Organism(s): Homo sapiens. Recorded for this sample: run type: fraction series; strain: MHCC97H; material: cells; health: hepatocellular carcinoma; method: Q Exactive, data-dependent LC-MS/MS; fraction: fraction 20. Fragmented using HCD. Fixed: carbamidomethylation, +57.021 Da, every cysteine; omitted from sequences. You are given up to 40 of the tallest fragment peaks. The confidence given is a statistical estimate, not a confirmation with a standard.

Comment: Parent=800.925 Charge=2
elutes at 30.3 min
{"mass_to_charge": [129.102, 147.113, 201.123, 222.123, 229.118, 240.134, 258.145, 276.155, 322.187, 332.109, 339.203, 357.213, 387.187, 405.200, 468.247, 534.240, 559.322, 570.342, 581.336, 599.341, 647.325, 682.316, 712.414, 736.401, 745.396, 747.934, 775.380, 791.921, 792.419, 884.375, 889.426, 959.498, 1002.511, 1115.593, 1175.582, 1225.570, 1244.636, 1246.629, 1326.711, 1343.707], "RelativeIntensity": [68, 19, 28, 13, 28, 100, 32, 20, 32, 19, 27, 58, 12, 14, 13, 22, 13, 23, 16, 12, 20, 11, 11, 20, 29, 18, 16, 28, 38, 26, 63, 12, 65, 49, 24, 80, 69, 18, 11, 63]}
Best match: EKVELLNQLEEEK
Probability: 99%
Molecular formula: C69H117N17O26 | Bonds covered: 12 of 12 | Species: Homo sapiens | Precursor neutral mass: 1599.835 Da
Explained peaks: y1 (147.11); y2 (276.16); y3 (405.20); y4 (534.24); y5 (647.33); y6 (775.38); y7 (889.43); y8 (1002.51); y9 (1115.59); y10 (1244.64); y11 (1343.71); y12²⁺ (736.40); b2 (258.15); b3 (357.21); b5 (599.34); y1-H2O (129.10); y3-H2O (387.19); b2-H2O (240.13); b3-H2O (339.20); b4-H2O (468.25); precursor-H2O²⁺ (791.92); precursor-NH3²⁺ (792.42); int. VE-CO (201.12); int. VE (229.12)